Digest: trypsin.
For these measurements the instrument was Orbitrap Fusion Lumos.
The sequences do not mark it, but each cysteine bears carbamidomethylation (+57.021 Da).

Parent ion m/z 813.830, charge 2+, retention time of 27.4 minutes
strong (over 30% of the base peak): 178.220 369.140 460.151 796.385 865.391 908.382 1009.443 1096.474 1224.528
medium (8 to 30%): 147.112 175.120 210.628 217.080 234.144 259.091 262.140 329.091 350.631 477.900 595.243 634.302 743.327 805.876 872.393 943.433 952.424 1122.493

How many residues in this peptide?
17 residues in total.

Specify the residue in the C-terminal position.
Lysine (K).

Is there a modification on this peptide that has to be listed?
Yes, this peptide carries acetylation on the N-terminus.

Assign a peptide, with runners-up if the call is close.
  [Acetyl]-AECGASGSGSSGDSLDK: 0.99

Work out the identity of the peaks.
y1 (147.11); y2 (262.14); b4 (460.15); y6 (634.30); y9 (865.39); y10 (952.42); y11 (1009.44); y12 (1096.47); y14 (1224.53)

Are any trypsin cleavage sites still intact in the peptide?
None present.